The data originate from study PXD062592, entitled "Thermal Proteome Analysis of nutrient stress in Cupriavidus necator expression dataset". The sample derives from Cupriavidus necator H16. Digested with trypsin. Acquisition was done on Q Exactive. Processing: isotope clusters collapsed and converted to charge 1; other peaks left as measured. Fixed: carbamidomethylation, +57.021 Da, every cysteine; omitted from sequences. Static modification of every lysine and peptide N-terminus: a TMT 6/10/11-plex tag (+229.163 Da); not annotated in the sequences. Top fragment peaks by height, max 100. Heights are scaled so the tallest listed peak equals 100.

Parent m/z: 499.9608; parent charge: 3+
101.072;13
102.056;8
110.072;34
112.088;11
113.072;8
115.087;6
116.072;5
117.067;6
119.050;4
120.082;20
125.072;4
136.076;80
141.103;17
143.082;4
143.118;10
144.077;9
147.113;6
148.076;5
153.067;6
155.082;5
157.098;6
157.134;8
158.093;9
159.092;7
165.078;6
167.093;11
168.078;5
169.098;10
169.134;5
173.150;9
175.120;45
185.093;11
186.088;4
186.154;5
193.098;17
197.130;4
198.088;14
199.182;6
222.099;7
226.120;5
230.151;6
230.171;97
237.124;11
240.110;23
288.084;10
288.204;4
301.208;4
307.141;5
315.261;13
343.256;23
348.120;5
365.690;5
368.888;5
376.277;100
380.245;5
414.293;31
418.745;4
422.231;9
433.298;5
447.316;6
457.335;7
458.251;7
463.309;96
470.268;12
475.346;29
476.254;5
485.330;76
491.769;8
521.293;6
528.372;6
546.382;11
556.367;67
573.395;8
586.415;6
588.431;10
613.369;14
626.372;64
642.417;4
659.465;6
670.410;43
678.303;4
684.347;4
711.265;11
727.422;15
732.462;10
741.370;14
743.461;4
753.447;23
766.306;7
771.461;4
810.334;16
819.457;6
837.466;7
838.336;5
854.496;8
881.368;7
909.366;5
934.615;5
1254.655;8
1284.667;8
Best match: IAAANTTYSK
Confidence in the match: 0.99
PTMs: only the fixed ones; Elemental formula: C61[13C]8H114N14[15N]2O20; Theoretical neutral mass: 1496.8604 Da; Share of listed intensity explained: 53%; Backbone bonds with an ion: 9 of 9; Neutral mass: 1496.861 Da
Ions assigned: 376.277 -> y1, 463.309 -> y2, 626.372 -> y3, 727.422 -> y4, 343.256 -> b1, 414.293 -> b2, 485.330 -> b3, 556.367 -> b4, 670.410 -> b5, 771.461 -> b6, 753.447 -> b6-H2O, 854.496 -> b7-H2O, 315.261 -> a1, 457.335 -> a3, 528.372 -> a4, 642.417 -> a5, 743.461 -> a6, 115.087 -> AA-CO internal, 143.082 -> AA internal, 158.093 -> AN-CO internal, 186.088 -> AN internal, 136.076 -> Imm-Y, 230.171 -> cleaved tag